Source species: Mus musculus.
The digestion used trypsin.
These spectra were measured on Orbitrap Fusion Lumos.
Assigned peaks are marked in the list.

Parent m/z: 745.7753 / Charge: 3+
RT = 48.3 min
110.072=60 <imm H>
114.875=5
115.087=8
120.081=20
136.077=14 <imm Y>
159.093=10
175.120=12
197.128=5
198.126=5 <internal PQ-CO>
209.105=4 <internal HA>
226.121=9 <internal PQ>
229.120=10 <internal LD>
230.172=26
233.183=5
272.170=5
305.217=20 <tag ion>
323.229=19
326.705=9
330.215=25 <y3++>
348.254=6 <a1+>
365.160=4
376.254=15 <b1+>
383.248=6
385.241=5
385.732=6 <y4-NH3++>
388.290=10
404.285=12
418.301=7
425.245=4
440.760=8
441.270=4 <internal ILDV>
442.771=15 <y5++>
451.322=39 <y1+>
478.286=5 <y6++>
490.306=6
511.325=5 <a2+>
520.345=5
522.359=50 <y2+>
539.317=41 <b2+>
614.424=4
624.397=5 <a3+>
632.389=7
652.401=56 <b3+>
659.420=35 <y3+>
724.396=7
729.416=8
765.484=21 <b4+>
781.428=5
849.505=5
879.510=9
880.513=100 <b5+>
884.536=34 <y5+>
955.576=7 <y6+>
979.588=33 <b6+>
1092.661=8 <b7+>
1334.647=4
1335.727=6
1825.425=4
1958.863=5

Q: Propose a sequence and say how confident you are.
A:
1. (tmtpro)-AYILDVLSTAPQHAK(tmtpro) (prob. 0.99)

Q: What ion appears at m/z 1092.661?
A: The identity of the m/z 1092.661 peak is b7+: the first 7 residues (AYILDVL), charge 1+.